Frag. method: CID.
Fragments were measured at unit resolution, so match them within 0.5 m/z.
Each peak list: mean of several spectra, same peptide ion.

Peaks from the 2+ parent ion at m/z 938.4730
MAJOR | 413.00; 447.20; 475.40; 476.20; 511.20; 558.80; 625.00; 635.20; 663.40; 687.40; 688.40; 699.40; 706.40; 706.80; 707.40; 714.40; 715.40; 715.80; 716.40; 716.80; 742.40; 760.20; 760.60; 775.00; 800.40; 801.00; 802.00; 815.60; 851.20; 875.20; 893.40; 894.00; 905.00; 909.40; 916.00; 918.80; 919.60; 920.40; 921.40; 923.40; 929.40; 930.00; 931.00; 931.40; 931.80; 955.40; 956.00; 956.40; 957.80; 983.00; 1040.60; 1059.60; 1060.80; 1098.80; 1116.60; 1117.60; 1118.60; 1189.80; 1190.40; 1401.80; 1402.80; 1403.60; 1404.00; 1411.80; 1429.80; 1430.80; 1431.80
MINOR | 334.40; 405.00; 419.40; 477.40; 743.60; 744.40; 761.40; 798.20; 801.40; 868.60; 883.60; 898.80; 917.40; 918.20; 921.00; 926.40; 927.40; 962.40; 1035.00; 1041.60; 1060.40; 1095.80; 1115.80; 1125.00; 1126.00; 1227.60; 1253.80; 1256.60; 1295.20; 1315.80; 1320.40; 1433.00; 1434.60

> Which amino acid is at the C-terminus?
Arginine, symbol R.

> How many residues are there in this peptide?
Peptide length = 16 residues.

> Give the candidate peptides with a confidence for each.
YLGLPSEGPFKPDHYR
Conf.: 99%
Other contenders: none in contention

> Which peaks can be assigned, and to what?
mz,ion
419.40,a(4)
447.20,b(4)
475.40,y(3)
476.20,y(3) isotope
687.40,y(5)
688.40,y(5) isotope
715.40,y(12)++
742.40,b(7)-H2O
760.60,b(7)
815.60,y(6)
929.40,precursor-H2O++
1059.60,y(8)
1060.40,y(8) isotope
1116.60,y(9)
1117.60,y(9) isotope
1401.80,b(13)
1402.80,b(13) isotope
1429.80,y(12)
1430.80,y(12) isotope

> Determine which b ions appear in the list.
b4, b7 and b13.

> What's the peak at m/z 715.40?
The annotation at m/z 715.40 is y(12)++, which stands for the last 12 residues (PSEGPFKPDHYR), charge 2+.

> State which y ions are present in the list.
y3, y5, y6, y8, y9 and y12.